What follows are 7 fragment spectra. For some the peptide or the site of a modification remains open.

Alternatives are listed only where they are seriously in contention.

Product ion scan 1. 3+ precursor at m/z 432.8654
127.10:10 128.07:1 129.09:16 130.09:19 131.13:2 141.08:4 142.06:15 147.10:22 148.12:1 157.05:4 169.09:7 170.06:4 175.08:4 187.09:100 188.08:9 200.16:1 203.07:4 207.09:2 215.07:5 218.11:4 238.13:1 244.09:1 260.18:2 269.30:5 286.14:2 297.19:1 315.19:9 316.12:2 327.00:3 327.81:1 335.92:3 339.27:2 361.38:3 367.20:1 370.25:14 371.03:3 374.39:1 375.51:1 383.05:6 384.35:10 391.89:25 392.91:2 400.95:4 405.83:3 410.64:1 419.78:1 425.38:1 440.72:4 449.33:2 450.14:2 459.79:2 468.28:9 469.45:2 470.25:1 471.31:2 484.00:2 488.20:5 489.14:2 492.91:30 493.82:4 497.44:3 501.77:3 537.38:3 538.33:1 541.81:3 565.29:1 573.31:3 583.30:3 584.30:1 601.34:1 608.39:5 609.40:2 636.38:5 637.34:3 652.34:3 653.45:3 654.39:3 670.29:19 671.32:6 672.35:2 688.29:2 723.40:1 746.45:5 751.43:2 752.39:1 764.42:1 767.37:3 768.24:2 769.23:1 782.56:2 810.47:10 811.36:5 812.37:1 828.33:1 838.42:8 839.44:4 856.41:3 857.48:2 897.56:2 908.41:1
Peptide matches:
1. DVSDERLS(ph)PAK - 0.99
Annotated peaks:
ion	m/z
y1-H2O+	129.09
y1-NH3+	130.09
y1+	147.10
a2+	187.09
b2+	215.07
y2+	218.11
y3+	315.19
y4-H3PO4+	384.35
y7-H3PO4++	391.89
y7++	440.72
y8-H3PO4++	449.33
y9-H3PO4++	492.91
y9++	541.81
y6-H3PO4+	653.45
y6+	751.43
y6+ isotope	752.39

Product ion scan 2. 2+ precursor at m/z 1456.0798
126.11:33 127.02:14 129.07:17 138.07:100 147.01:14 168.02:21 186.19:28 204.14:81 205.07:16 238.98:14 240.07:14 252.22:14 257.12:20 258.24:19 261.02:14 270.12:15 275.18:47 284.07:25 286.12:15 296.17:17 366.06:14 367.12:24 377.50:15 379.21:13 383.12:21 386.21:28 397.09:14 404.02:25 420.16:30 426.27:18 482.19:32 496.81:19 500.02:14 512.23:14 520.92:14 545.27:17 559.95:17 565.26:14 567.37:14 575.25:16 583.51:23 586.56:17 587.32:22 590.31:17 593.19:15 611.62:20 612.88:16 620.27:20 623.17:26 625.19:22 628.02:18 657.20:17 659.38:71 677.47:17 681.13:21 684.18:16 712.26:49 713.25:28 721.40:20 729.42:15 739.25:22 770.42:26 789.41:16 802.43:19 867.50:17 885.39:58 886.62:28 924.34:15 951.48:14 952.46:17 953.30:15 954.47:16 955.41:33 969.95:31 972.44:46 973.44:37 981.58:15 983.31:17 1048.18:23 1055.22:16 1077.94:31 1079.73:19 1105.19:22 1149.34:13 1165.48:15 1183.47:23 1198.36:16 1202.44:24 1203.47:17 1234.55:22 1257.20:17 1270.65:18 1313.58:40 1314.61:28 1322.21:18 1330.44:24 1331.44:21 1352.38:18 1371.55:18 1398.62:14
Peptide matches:
1. GGGGGDEEPGEYQHIQTESPES(ph)ADEQK - 0.70
2. GGGGGDEEPGEYQHIQTES(ph)PESADEQK - 0.25
Annotated peaks (best match):
ion	m/z
y1-H2O+	129.07
y1+	147.01
y2+	275.18
b5+	286.12
b6-H2O+	383.12
b7-H2O+	512.23
y5+	590.31
b8+ or y6-H3PO4+	659.38
y8-H3PO4+	885.39
b11-H2O+	924.34
y9-H3PO4+	972.44
y8+	983.31
b21++ or y19-H3PO4++	1077.94
y11-H3PO4+	1202.44
y11-H3PO4+ isotope	1203.47
y22++	1313.58

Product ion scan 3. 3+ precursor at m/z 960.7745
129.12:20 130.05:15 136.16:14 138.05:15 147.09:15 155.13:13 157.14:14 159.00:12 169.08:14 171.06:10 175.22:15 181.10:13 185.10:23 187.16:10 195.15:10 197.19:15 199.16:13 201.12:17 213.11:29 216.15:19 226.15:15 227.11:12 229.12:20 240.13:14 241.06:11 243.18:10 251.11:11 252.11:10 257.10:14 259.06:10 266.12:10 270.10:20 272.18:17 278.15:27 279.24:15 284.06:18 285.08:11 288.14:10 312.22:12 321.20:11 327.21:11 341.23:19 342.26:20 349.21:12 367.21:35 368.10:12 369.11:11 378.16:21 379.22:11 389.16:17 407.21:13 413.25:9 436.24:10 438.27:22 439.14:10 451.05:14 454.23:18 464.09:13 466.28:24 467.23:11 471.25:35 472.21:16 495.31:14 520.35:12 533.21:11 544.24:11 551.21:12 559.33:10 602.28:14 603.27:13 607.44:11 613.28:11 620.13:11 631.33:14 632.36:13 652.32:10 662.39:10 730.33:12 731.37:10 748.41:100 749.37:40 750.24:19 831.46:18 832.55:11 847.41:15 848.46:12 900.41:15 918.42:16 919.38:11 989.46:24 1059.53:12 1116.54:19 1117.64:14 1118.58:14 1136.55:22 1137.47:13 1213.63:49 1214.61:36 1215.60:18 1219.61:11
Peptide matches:
1. VPT(ph)PSSVTSAETSSQQPGPDVPMLEMK - 0.85
2. VPTPS(ph)SVTSAETSSQQPGPDVPMLEMK - 0.05
Annotated peaks (best match):
ion	m/z
y1-H2O+	129.12
y1+	147.09
b2+	197.19
y2+	278.15
b3+	378.16
y3+	407.21
y4+	520.35
b5-H2O+	544.24
b6-H2O+	631.33
b7-H2O+ or y6-H2O+	730.33
y6+	748.41
y6+ isotope	749.37
y7+	847.41
b9-H2O+	918.42
b9-H2O+ isotope	919.38
b10-H2O+	989.46
y9+	1059.53
y10+	1116.54
y10+ isotope	1117.64
b11+	1136.55
b11+ isotope	1137.47
y11+	1213.63
y11+ isotope	1214.61

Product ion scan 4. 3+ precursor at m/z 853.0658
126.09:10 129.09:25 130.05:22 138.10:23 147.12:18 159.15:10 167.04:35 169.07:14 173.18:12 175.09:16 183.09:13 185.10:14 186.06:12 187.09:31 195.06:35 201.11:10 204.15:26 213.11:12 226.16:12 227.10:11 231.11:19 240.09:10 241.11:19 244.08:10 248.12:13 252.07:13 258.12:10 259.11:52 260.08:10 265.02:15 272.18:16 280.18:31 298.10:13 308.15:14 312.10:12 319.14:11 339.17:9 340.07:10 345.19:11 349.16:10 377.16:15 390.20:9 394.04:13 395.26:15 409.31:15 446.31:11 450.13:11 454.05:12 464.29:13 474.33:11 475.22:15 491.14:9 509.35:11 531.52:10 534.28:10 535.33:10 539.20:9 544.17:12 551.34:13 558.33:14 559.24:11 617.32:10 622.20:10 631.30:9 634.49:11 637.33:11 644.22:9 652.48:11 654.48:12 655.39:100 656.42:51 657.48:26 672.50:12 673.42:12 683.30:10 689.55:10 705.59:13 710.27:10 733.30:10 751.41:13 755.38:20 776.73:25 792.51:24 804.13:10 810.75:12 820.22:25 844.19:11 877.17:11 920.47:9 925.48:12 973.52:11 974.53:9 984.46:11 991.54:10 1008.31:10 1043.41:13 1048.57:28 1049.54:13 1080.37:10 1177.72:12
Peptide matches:
1. EEVSPS(ph)PLSSSTVEGAQHPPAAATK - 0.40
2. EEVS(ph)PSPLSSSTVEGAQHPPAAATK - 0.40
3. EEVSPSPLS(ph)SSTVEGAQHPPAAATK - 0.10
Annotated peaks (best match):
ion	m/z
y1-H2O+	129.09
y1+	147.12
b2-H2O+	241.11
y2+	248.12
b2+	259.11
y3+	319.14
y4+	390.20
y6+	558.33
y7-H2O+	637.33
y7+	655.39
y7+ isotope	656.42
y14++	689.55
b14++	755.38
y8+	792.51
y17++	820.22
y9+	920.47
y10-H2O+	973.52
y10+	991.54
y11+	1048.57
y11+ isotope	1049.54

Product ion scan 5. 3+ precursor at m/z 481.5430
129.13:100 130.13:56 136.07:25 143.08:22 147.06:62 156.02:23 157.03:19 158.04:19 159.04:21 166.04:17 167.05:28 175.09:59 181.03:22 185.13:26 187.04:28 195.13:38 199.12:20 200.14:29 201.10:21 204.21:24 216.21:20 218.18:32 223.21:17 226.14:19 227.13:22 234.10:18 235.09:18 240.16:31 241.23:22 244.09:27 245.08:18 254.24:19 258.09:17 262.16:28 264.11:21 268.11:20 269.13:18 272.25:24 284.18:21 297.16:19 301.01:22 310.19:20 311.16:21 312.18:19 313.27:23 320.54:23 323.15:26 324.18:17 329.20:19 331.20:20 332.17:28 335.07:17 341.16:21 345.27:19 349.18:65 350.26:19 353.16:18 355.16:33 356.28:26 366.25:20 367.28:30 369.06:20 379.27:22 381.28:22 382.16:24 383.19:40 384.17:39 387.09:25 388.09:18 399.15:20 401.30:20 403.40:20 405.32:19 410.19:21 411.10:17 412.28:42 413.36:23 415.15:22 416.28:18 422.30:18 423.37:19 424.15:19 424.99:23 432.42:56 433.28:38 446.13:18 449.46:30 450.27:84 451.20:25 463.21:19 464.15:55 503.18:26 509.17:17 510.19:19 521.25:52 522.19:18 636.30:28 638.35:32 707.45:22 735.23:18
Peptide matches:
1. AKET(ph)PEADATSSR - 0.99
Annotated peaks:
ion	m/z
y1+	175.09
b2+	200.14
y2-H2O+	244.09
y2+	262.16
b3-H2O+	311.16
b3+	329.20
y3-H2O+	331.20
y3+	349.18
y3+ isotope	350.26
b7-H3PO4++	355.16
y4+	450.27
y4+ isotope	451.20
b4+	510.19
y5+	521.25
y5+ isotope	522.19
y6+	636.30
b6-H3PO4+	638.35

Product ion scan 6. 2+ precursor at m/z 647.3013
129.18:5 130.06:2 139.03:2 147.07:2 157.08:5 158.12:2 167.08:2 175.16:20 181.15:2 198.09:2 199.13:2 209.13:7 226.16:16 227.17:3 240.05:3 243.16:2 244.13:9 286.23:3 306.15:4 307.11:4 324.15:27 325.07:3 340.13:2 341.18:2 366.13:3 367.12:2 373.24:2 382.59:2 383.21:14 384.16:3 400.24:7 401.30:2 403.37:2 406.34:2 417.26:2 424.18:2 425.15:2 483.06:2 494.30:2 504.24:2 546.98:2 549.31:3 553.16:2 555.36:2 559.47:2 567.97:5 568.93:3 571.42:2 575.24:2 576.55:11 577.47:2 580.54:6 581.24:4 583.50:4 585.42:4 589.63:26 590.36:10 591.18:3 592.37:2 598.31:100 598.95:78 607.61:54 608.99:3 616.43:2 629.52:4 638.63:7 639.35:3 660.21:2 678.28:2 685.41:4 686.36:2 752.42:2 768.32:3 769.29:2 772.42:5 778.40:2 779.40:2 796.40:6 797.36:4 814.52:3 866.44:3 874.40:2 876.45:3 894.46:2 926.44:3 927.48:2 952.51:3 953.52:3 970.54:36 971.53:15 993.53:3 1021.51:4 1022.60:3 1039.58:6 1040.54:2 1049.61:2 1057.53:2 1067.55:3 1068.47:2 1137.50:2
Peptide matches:
1. RS(ph)PTSSPTPQR - 0.98
Annotated peaks:
ion	m/z
a1+	129.18
y1+	175.16
b2-H3PO4+	226.16
y2-NH3+	286.23
b2-H2O+	306.15
b2+	324.15
y3-NH3+	383.21
y3-NH3+ isotope	384.16
y3+	400.24
y3+ isotope	401.30
b4-H3PO4+	424.18
b4-H2O+	504.24
y6+	685.41
y6+ isotope	686.36
y7+	772.42
b8-H3PO4+	796.40
b8-H3PO4+ isotope	797.36
a8+	866.44
b8-H2O+	876.45
y9-H2O+	952.51
y9-NH3+	953.52
y9+	970.54
y9+ isotope	971.53
b10-H3PO4+	1021.51
b10-H3PO4+ isotope	1022.60
y10-H3PO4+	1039.58
y10-H3PO4+ isotope	1040.54

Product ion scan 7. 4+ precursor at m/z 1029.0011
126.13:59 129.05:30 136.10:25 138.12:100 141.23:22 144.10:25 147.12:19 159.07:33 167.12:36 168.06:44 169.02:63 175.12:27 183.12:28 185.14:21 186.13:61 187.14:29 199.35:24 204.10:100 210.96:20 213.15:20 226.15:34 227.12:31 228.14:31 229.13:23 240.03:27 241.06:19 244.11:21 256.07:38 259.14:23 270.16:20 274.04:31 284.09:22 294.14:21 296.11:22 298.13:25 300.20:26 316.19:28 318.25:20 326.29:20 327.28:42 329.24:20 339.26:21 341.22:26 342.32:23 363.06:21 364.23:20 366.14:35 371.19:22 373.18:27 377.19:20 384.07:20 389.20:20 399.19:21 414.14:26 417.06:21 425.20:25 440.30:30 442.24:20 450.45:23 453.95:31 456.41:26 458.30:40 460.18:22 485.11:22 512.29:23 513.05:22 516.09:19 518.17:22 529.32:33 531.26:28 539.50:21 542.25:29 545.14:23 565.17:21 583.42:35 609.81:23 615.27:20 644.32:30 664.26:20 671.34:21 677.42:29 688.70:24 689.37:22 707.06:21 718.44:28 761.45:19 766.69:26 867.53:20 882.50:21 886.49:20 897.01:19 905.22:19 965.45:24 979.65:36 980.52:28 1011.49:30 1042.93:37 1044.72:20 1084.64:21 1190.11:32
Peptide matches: not identified

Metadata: The sample was obtained from Mus musculus. Acquired on Orbitrap Fusion Lumos. The fragment scans are low resolution (about ±0.5 m/z).